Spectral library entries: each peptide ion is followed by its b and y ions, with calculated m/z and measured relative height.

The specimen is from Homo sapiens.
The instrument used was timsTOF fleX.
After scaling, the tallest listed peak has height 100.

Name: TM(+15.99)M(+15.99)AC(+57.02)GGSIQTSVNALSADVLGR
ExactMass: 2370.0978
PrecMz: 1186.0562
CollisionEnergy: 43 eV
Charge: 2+
msms:
  345.224: 26  # y3
  559.320: 78  # y5
  627.194: 70  # b5
  630.357: 68  # y6
  717.389: 81  # y7
  830.473: 46  # y8
  901.510: 100  # y9
  941.353: 14  # b9
  1015.553: 45  # y10
  1069.411: 58  # b10
  1170.459: 55  # b11
  1201.654: 54  # y12
  1356.559: 29  # b13

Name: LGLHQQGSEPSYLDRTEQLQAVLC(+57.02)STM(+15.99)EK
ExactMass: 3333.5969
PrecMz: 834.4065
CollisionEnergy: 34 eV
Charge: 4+
msms:
  171.113: 5  # b2
  386.154: 40  # y6^2+
  421.256: 39  # b4
  423.191: 22  # y3
  442.696: 93  # y7^2+
  475.738: 39  # b9^2+
  492.230: 69  # y8^2+
  524.238: 35  # y4
  527.749: 49  # y9^2+
  549.314: 13  # b5
  567.781: 26  # b11^2+
  591.778: 41  # y10^2+
  611.271: 60  # y5
  648.320: 56  # y11^2+
  677.373: 14  # b6
  705.854: 36  # b13^2+
  712.350: 22  # y12^2+
  734.394: 31  # b7
  763.368: 25  # b14^2+
  771.301: 100  # y6
  821.426: 14  # b8
  884.385: 41  # y7
  950.469: 23  # b9
  956.463: 40  # b17^2+
  983.454: 39  # y8
  1019.501: 42  # y17^2+
  1020.493: 40  # b18^2+
  1054.491: 37  # y9
  1077.035: 28  # b19^2+
  1101.032: 21  # y18^2+
  1134.554: 37  # b11
  1141.064: 25  # b20^2+
  1144.548: 36  # y19^2+
  1176.583: 42  # b21^2+
  1182.549: 39  # y10
  1193.075: 32  # y20^2+
  1226.117: 56  # b22^2+
  1282.659: 16  # b23^2+
  1410.701: 11  # b13

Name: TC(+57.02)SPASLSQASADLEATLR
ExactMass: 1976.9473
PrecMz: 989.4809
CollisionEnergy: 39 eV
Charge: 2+
msms:
  288.203: 77  # y2
  349.118: 73  # b3
  389.251: 49  # y3
  517.208: 28  # b5
  604.240: 77  # b6
  702.414: 11  # y6
  717.324: 72  # b7
  804.356: 100  # b8
  817.441: 77  # y7
  888.479: 23  # y8
  932.414: 63  # b9
  975.511: 49  # y9
  1003.451: 48  # b10
  1046.548: 48  # y10
  1090.483: 56  # b11
  1174.606: 51  # y11
  1261.638: 26  # y12
  1389.631: 35  # b14
  1461.754: 67  # y14
  1589.711: 12  # b16

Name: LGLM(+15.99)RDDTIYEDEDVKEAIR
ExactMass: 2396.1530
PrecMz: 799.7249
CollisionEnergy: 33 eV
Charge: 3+
msms:
  488.283: 62  # y4
  683.828: 86  # y11^2+
  702.360: 62  # b6
  715.446: 75  # y6
  790.894: 89  # y13^2+
  817.387: 38  # b7
  830.473: 54  # y7
  918.435: 67  # b8
  1057.489: 43  # y17^2+
  1194.582: 41  # b10
  1203.585: 100  # y10
  1366.649: 75  # y11
  1438.652: 49  # b12

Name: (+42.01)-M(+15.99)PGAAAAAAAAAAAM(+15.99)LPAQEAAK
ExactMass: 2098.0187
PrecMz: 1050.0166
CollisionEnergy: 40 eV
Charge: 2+
msms:
  557.239: 62  # b6
  617.325: 63  # y6
  827.462: 100  # y8
  841.387: 96  # b10
  1045.535: 96  # y10
  1272.571: 92  # b15

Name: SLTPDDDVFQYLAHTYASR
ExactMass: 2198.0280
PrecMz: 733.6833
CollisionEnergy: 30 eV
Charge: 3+
msms:
  302.171: 60  # b3
  629.278: 63  # b6
  678.838: 63  # y11^2+
  728.373: 85  # y12^2+
  734.358: 12  # y6
  805.395: 57  # y7
  900.913: 40  # y15^2+
  918.479: 32  # y8
  949.439: 100  # y16^2+
  990.441: 65  # b9
  999.963: 63  # y17^2+
  1081.542: 28  # y9

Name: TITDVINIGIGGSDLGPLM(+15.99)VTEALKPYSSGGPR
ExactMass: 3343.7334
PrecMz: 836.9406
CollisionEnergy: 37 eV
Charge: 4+
msms:
  530.282: 69  # b5
  643.366: 97  # b6
  681.854: 68  # y13^2+
  723.342: 23  # y7
  757.409: 94  # b7
  820.395: 57  # y8
  909.975: 62  # y17^2+
  927.515: 55  # b9
  938.485: 78  # y18^2+
  1040.599: 52  # b10
  1052.541: 77  # y20^2+
  1096.057: 100  # y21^2+
  1124.568: 44  # y22^2+
  1153.078: 95  # y23^2+
  1209.620: 64  # y24^2+
  1238.131: 85  # y25^2+
  1461.770: 52  # y14

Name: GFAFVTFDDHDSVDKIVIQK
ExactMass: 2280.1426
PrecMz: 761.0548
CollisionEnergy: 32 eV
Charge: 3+
msms:
  205.097: 41  # b2
  276.134: 46  # b3
  423.203: 100  # b4
  515.319: 43  # y9^2+
  522.271: 36  # b5
  623.319: 50  # b6
  641.362: 57  # y11^2+
  698.875: 61  # y12^2+
  756.389: 48  # y13^2+
  770.387: 18  # b7
  829.923: 22  # y14^2+
  880.447: 77  # y15^2+
  885.414: 22  # b8
  929.981: 84  # y16^2+
  947.455: 47  # b17^2+
  1003.515: 60  # y17^2+
  1003.997: 65  # b18^2+
  1039.034: 57  # y18^2+
  1068.026: 28  # b19^2+
  1144.657: 20  # y10
  1252.527: 40  # b11

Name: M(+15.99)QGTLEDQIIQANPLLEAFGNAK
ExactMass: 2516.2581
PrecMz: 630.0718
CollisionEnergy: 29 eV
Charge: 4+
msms:
  389.214: 71  # y4
  530.295: 67  # y10^2+
  536.283: 27  # y5
  587.317: 100  # y11^2+
  607.320: 58  # y6
  736.362: 71  # y7
  849.446: 81  # y8
  962.531: 31  # y9
  1059.583: 11  # y10
  1185.619: 14  # y22^2+